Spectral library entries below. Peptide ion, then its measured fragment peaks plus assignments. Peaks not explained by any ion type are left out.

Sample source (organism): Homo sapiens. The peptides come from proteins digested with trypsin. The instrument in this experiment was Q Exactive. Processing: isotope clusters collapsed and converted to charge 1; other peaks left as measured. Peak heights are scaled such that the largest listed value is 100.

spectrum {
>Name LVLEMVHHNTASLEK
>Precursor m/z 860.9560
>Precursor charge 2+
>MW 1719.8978
(147.112 3) y1;
(185.164 7) a2;
(213.159 8) b2;
(243.132 3) int LE;
(258.143 4) y2-H2O;
(276.155 3) y2;
(326.242 1) b3;
(374.172 1) int LEM;
(389.236 1) y3;
(455.282 5) b4;
(473.239 1) int VLEM;
(476.270 3) y4;
(518.755 1) y9(2+);
(586.326 3) b5;
(762.399 6) y7;
(822.445 7) b7;
(851.948 4) parent-H2O(2+);
(852.456 5) parent-NH3(2+);
(899.453 11) y8;
(959.502 3) b8;
(1036.517 14) y9;
(1135.583 4) y10;
(1174.592 1) b10;
(1266.619 5) y11;
(1314.659 8) b12-H2O;
(1332.679 1) b12;
(1395.689 4) y12;
(1427.742 2) b13-H2O;
(1508.747 15) y13;
(1574.793 7) b14;
(1720.895 100) parent
}
Confidence: confident

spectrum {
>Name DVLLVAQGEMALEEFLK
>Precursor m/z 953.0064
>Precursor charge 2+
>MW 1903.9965
(147.112 5) y1;
(185.163 3) int VL-CO;
(187.106 23) a2;
(213.159 3) int VL;
(215.102 53) b2;
(227.174 8) int LL;
(328.185 92) b3;
(407.264 6) y3;
(441.268 59) b4;
(536.301 6) y4;
(540.338 7) b5;
(611.376 6) b6;
(665.349 7) y5;
(778.432 6) y6;
(980.512 8) y8;
(1109.554 7) y9;
(1166.565 75) y10;
(1277.619 7) y11-NH3;
(1294.614 14) y11;
(1365.668 100) y12;
(1464.740 40) y13;
(1577.819 10) y14
}
Confidence: confident

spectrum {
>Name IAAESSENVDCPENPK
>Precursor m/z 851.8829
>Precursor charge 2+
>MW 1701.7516
(157.133 16) a2;
(185.127 59) b2;
(244.164 41) y2;
(256.164 35) b3;
(272.123 31) int AAE;
(288.118 6) int AES;
(341.145 19) int PEN;
(343.160 24) int ENV;
(358.207 26) y3;
(385.209 7) b4;
(584.303 52) y5;
(687.310 68) y6;
(750.815 7) y14-H2O(2+);
(802.336 100) y7;
(901.406 47) y8;
(1015.449 71) y9;
(1144.481 27) y10;
(1231.521 70) y11;
(1318.553 98) y12;
(1447.583 27) y13;
(1518.641 14) y14
}
Confidence: confident

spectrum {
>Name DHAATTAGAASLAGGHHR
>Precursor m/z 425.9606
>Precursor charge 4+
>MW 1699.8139
(143.081 25) int AA;
(173.127 19) int SL-CO;
(175.119 33) y1;
(200.102 6) int AGA;
(201.123 10) int SL;
(225.099 5) a2;
(253.092 26) b2;
(282.142 5) y5(2+);
(324.129 20) b3;
(374.207 5) y7(2+);
(395.164 17) b4;
(444.232 8) y9-H2O(2+);
(478.201 17) b5-H2O;
(506.261 5) y4;
(563.278 31) y5;
(579.256 17) b6-H2O;
(597.260 6) b6;
(634.316 100) y6;
(707.303 8) b8-H2O;
(725.324 16) b8;
(747.397 9) y7;
(834.432 37) y8;
(905.466 24) y9;
(1033.526 41) y11
}
Confidence: confident

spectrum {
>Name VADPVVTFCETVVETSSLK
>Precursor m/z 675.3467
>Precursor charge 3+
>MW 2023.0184
(143.117 6) a2;
(147.112 2) y1;
(169.132 7) int PV-CO;
(171.112 17) b2;
(171.149 2) int VV-CO;
(173.127 4) int VT-CO;
(185.090 3) int DP-CO;
(197.128 11) int PV;
(199.142 3) int VV;
(201.122 12) int VT;
(213.086 4) int DP;
(229.119 3) int VE;
(233.058 5) int CE;
(260.194 4) y2;
(286.138 18) b3;
(296.197 7) int PVV;
(312.155 14) int DPV;
(347.229 5) y3;
(382.211 4) y7(2+);
(411.221 3) int DPVV;
(434.260 16) y4;
(482.261 16) b5;
(535.309 29) y5;
(544.311 4) int PVVTF;
(581.326 22) b6;
(664.351 67) y6;
(763.417 100) y7;
(829.448 6) b8;
(862.484 28) y8;
(963.528 17) y9;
(1195.586 13) y11
}
Confidence: confident